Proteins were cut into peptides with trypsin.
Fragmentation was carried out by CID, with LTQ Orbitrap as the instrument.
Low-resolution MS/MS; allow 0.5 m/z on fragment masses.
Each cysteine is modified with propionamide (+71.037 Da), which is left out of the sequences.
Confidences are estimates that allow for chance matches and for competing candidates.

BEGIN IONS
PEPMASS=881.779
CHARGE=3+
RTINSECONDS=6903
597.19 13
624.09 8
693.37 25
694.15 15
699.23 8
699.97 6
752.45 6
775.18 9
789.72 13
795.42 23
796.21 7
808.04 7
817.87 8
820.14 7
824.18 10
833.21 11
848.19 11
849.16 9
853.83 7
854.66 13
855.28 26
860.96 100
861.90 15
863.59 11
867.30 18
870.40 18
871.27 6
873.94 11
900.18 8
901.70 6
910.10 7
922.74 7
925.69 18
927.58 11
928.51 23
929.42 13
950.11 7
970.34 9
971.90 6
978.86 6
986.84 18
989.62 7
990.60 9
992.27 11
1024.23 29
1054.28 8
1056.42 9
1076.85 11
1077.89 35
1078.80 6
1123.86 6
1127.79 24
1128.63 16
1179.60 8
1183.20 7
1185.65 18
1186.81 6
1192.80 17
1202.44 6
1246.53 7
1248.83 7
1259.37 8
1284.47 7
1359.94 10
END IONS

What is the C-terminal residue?
K, that is, lysine.

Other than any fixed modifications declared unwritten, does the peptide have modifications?
Yes. Reportable: oxidation on M1.

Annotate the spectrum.
597.19 y5, 928.51 y8 +SED, 1056.42 y9 +K, 1185.65 y10 +E, 925.69 y16 2+, 989.62 y17 2+ +K, 1054.28 y18 2+ +E, 1127.79 y19 2+ +F, 795.42 y20 3+ +E, 1248.83 y21 2+ +I, 624.09 b10 2+, 1359.94 b11 +I, 1024.23 b17 2+, 1183.20 y20-H2O 2+, 833.21 y21 3+ or b21 3+, 929.42 y8 iso1, 1186.81 y10 iso1

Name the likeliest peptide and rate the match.
M(ox)IEFEKPIIEIVEKSEDETYGK (very high, 99%)

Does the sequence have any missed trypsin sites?
The enzyme failed to cut after K14, giving a count of 1.